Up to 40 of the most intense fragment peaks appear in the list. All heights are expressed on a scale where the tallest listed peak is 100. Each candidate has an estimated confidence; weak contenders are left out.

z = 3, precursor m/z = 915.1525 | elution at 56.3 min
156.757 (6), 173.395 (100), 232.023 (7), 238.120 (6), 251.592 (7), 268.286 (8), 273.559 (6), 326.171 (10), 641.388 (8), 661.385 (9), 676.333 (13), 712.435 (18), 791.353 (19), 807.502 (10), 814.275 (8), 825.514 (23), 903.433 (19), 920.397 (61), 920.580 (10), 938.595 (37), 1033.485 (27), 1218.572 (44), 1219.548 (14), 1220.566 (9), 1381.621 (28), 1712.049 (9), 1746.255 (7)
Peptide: LLAELTALLPDLVYGQIEDSDLADR - very likely, 90%
Precursor error: +1.1 ppm
Share of listed intensity explained: 63%
From protein: Uncharacterized protein (FEAC_27280, A0A0D8FRD7)
Measured neutral mass: 2742.436 Da
Stretches of unproven order: L1-T6, P10-V13, G15-Q16, S20-R25
Assigned peaks:
326.171	int LPD
641.388	b6
676.333	y6
712.435	b7
791.353	y7
807.502	b8-H2O
825.514	b8
903.433	y16++
920.397	y8
920.580	b9-H2O
938.595	b9
1033.485	y9
1218.572	y11
1381.621	y12

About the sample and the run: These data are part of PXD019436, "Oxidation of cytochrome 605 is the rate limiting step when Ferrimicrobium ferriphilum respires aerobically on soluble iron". Organism of origin: Ferrimicrobium acidiphilum DSM 19497. The sample: run type: fraction series; strain: DSM 19497; material: cells; fraction: basic reverse phase fraction 05. Protease for the digest: trypsin. The measurements used Orbitrap Fusion as the mass spectrometer and HCD for fragmentation.